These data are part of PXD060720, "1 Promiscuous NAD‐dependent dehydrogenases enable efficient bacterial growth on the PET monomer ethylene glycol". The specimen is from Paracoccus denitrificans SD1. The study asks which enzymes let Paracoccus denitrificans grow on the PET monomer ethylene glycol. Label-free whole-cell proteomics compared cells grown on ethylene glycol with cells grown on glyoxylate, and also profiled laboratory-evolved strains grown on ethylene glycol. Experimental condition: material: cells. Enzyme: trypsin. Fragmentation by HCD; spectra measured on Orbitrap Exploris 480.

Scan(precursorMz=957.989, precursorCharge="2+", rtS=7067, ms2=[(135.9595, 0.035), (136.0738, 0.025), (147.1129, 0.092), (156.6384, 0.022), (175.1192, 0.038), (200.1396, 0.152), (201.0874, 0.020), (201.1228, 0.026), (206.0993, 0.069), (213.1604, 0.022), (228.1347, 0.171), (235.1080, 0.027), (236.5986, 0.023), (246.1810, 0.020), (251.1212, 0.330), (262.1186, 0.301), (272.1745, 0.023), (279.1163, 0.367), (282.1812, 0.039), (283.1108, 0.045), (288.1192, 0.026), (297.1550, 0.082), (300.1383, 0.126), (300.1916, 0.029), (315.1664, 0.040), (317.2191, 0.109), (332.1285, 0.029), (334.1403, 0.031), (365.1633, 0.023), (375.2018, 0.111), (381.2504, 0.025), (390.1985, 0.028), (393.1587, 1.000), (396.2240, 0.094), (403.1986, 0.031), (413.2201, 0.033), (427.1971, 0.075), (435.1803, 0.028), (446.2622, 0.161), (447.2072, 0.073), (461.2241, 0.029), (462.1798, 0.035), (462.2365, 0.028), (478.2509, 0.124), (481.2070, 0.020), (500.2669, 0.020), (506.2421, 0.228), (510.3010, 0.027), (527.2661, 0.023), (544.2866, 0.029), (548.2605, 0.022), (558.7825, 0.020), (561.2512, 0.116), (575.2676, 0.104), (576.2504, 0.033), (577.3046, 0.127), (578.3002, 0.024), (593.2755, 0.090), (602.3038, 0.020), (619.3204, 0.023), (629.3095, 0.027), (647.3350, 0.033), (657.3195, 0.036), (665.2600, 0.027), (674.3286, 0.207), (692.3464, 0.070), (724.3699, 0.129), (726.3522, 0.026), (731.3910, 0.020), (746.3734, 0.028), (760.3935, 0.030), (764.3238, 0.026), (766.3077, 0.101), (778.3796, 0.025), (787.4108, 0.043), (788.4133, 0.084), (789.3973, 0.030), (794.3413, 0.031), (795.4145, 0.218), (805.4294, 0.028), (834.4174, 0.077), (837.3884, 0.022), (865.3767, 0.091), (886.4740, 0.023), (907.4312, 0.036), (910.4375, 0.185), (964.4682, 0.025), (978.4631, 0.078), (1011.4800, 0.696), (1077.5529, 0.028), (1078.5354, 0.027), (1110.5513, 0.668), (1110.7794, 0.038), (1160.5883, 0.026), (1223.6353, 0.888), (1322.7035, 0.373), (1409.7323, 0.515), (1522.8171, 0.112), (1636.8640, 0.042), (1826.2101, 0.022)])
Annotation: 147.1129: y1, 246.1810: y2, 317.2191: y3, 446.2622: y4, 577.3046: y5, 724.3699: y6, 795.4145: y7, 910.4375: y8, 1011.4800: y9, 1110.5513: y10, 1223.6353: y11, 1322.7035: y12, 1409.7323: y13, 1522.8171: y14, 1636.8640: y15, 279.1163: b2, 393.1587: b3, 506.2421: b4, 593.2755: b5, 692.3464: b6, 805.4294: b7, 300.1916: y3-NH3, 778.3796: y7-NH3, 447.2072: y8-NH3++, 575.2676: b5-H2O, 576.2504: b5-NH3, 674.3286: b6-H2O, 787.4108: b7-H2O, 251.1212: a2, 365.1633: a3, 478.2509: a4, 200.1396: internal NL-CO, 201.0874: internal EA, 201.1228: internal LS, 213.1604: internal VL, 228.1347: internal NL, 262.1186: internal FN, 288.1192: internal TDA, 297.1550: internal NLS-H2O, 315.1664: internal NLS, 332.1285: internal MEA, 334.1403: internal DAF, 375.2018: internal FNL, 462.2365: internal FNLS
Candidate sequences:
1) MFNLSVLVTDAFMEAVK [99%]
Modified residues: none; Elemental formula: C87H139N19O25S2; Intensity explained: 79%; Source protein: Vitamin B12-dependent ribonucleotide reductase (Pden_0951, A1B0L8); Residues: 190-206; Residues whose order the peaks leave open: M1-F2